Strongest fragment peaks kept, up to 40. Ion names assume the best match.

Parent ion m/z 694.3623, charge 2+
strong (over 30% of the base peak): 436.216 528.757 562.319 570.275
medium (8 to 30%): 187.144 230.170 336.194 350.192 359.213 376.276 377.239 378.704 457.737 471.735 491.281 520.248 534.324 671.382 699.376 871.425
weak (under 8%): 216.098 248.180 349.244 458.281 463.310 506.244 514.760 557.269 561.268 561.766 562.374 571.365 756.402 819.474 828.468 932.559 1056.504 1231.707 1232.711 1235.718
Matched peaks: 506.24 = y10 2+; 377.24 = b1 +(tmt)-F; 491.28 = b2 +N; 562.32 = b3 +A; 699.38 = b4 +H; 756.40 = b5 +G; 378.70 = b5 2+; 871.43 = b6 +D; 436.22 = b6 2+; 471.74 = b7 2+ +A; 1056.50 = b8 +N; 528.76 = b8 2+; 520.25 = b8-NH3 2+; 570.28 = b9-H2O 2+; 349.24 = a1; 534.32 = a3; 671.38 = a4; 216.10 = int. NT; 230.17 = tag ion
ID: (tmt)-FNAHGDANTIV [0.99]
Elemental formula: C58[13C]4H95N16[15N]O19
Share of listed intensity explained: 72%
Protein match: Galectin-1 (LGALS1, P09382)
Location: 50-60
Organism: Homo sapiens
Termini: one end was not made by the enzyme
Stretches of unproven order: T9-V11

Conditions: The sample was obtained from Homo sapiens. Sample conditions: material: lung tissue; clinical group: never-smoker lung adenocarcinoma without EGFR or ALK alteration; extract: tryptic peptides, high-pH reversed-phase fraction, global proteome; fraction: 13. The peptides result from digestion with trypsin. The mass spectrometer used was Q Exactive, with HCD as the fragmentation method.